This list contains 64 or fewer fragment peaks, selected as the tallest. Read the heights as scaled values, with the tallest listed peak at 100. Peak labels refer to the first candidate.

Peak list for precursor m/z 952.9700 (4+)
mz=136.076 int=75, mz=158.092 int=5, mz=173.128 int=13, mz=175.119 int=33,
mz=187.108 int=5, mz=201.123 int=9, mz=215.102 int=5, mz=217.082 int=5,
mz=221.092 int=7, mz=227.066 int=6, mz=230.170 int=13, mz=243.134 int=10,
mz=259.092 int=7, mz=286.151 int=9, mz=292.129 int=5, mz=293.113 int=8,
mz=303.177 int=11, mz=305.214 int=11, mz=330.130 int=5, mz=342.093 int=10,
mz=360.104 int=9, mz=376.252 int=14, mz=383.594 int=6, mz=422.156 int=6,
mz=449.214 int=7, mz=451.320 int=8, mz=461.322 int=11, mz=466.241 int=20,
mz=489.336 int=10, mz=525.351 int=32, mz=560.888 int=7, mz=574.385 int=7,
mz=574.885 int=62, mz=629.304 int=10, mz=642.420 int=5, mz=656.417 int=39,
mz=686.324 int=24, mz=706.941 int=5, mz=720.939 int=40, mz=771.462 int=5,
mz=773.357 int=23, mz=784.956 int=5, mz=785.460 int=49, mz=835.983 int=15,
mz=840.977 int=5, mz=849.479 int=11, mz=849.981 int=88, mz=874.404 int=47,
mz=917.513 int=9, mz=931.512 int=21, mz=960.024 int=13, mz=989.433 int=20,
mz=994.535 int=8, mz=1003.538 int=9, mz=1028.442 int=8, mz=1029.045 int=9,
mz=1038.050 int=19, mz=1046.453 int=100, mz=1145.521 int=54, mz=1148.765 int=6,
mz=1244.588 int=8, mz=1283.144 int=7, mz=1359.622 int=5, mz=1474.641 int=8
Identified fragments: 136.076 imm Y, 158.092 y1-NH3, 173.128 internal SL-CO, 175.119 y1, 187.108 internal DV-CO, 201.123 internal SL, 215.102 internal DV, 217.082 internal DT, 221.092 internal YG, 243.134 internal LE, 259.092 internal EE, 286.151 y2-NH3, 292.129 internal YQ, 293.113 internal YE, 303.177 y2, 305.214 whole tag, 330.130 internal DDV, 342.093 internal EDD-H2O, 360.104 internal EDD, 376.252 b1, 422.156 internal YEE, 449.214 y3-NH3, 461.322 b3²⁺, 466.241 y3, 489.336 b2, 525.351 b4²⁺, 574.885 b5²⁺, 629.304 y4, 656.417 b6²⁺, 686.324 y5, 720.939 b7²⁺, 773.357 y6, 785.460 b8²⁺, 840.977 b9-H2O²⁺, 849.981 b9²⁺, 874.404 y7, 931.512 b10²⁺, 960.024 b11²⁺, 989.433 y8, 994.535 b12-H2O²⁺, 1003.538 b12²⁺, 1028.442 y9-H2O, 1038.050 b13-H2O²⁺, 1046.453 y9, 1145.521 y10, 1148.765 b5, 1244.588 y11, 1283.144 b17²⁺, 1359.622 y12, 1474.641 y13
First choice: (tmtpro)-AIK(tmtpro)QVYEEEYGSSLEDDVVGDTSGYYQR
Certainty: 99%
Alternatives: -
Mods: a TMTpro tag on the N-terminus and a TMTpro tag on K3
Molecular formula: C155[13C]14H256N36[15N]4O59
Calculated monoisotopic mass: 3807.8612 Da
Mass error: -2.7 ppm
Intensity explained: 90%
Bond coverage: 25 of 27
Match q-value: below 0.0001
Precursor neutral mass: 3807.851 Da
Residues the ladder does not order: S13-E15

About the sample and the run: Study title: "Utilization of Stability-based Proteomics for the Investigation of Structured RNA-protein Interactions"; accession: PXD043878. This sample is of Homo sapiens origin. Sample conditions: strain: LNCaP; material: nuclear lysate. The digestion used trypsin. Instrument: Orbitrap Exploris 480 (fragmentation by HCD).